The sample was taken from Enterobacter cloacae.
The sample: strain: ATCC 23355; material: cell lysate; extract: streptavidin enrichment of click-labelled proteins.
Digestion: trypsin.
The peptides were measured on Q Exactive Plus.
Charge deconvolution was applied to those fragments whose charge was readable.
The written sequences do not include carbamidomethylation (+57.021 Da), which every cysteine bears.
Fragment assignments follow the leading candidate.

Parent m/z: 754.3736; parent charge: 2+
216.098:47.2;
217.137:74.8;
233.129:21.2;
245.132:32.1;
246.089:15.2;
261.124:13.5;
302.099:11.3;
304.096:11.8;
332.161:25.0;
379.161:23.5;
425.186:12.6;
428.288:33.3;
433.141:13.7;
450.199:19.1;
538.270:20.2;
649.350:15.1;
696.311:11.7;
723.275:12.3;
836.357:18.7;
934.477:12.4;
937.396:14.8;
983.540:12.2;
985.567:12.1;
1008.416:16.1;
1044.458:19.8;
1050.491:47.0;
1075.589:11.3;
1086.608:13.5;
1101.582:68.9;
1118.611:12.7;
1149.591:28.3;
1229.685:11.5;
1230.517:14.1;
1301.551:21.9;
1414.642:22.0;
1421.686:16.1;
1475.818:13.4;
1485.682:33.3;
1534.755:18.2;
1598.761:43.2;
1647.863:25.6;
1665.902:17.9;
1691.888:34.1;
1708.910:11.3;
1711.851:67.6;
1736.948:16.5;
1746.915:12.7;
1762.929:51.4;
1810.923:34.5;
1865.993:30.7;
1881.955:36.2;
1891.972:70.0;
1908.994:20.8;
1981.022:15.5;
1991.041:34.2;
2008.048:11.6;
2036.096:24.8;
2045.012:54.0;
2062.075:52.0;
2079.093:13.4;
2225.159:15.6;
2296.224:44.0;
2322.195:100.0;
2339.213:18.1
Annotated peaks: 723.275 is y6; 836.357 is y7 +L; 1050.491 is y9 +TL
Top hit: TGSIVTLLCDSGER
P(correct): 0.60
Not ruled out: anything else 0.40
Neutral mass: 1506.733 Da